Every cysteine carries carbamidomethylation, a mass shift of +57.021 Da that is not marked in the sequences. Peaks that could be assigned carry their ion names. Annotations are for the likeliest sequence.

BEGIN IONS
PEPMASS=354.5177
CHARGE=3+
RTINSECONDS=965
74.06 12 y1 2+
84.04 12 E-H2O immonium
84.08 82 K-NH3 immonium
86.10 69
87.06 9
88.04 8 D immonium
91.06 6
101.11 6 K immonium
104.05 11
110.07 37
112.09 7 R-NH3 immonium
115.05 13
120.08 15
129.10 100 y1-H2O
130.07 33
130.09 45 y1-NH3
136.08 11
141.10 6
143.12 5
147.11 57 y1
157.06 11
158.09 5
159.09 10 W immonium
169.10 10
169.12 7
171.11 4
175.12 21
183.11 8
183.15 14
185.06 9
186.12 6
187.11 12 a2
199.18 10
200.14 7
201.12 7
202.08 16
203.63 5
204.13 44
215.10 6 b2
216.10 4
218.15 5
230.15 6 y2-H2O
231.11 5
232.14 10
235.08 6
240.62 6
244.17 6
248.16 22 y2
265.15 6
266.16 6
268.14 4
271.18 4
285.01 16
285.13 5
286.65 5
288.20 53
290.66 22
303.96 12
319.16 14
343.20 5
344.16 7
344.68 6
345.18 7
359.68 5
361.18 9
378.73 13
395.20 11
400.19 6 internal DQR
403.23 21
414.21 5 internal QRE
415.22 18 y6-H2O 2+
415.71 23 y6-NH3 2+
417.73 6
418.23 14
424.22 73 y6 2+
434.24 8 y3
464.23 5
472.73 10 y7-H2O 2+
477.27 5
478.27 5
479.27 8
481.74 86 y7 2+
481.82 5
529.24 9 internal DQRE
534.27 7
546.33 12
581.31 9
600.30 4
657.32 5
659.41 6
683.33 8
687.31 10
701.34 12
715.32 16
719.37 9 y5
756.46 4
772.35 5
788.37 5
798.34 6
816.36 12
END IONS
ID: VDQREWTK
Reliability: 0.99
Other possibilities: none found
Formula: C46H72N14O15
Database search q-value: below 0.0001
Probable co-eluting peptide: SNTPIKVDGK (3+), giving b2 202.08, y2 204.13, y3 319.16, y4 418.23, y5 546.33, y6 659.41, y7 756.46

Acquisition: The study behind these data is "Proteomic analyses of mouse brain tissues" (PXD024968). Source species: Mus musculus. Digest: trypsin. Recorded with HCD fragmentation (instrument: Q Exactive HF).